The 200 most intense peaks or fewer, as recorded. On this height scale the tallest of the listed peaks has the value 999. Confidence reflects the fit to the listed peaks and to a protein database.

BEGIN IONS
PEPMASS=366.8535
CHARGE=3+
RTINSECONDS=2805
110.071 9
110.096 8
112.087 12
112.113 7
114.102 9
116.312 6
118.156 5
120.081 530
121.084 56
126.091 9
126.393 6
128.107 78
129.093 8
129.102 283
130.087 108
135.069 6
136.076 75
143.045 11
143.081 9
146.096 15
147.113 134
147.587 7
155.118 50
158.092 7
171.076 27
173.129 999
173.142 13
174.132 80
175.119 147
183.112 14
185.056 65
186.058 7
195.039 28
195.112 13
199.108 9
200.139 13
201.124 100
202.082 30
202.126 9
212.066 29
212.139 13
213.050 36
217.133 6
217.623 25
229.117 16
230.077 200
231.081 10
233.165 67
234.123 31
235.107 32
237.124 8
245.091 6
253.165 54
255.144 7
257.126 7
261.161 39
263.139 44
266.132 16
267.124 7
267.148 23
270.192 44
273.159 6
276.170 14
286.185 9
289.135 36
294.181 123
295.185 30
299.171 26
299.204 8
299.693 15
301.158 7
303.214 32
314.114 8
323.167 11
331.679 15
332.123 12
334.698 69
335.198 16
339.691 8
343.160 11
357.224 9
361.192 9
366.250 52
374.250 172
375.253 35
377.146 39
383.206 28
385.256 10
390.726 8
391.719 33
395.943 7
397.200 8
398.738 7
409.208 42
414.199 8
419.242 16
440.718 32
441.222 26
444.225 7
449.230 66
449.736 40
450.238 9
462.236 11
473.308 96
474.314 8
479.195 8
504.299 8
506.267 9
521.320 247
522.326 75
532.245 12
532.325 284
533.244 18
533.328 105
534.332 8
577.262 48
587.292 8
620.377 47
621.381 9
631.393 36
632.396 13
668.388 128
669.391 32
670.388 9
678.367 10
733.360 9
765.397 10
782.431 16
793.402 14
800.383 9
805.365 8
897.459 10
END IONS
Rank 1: [Delta:H(2)C(2)]-SGKYDLDFK
Posterior probability: 0.70
Neutral mass: 1097.539 Da
What each peak is: y1 = 147.113 | y2 = 294.181 | y3 = 409.208 | y6 = 800.383 | b2 = 171.076 | b3 = 299.171 | b4 = 462.236 | b5 = 577.262 | b5++ = 289.135 | y1-H2O = 129.102 | y1-NH3 = 130.087 | y2-H2O = 276.170 | b4-H2O = 444.225 | a2 = 143.081 | imm F = 120.081 | imm Y = 136.076 | imm F isotope = 121.084 | y2 isotope = 295.185

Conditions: The sample under study is from Homo sapiens. Enzymatic digestion was performed using trypsin. Acquisition: HCD on Q Exactive.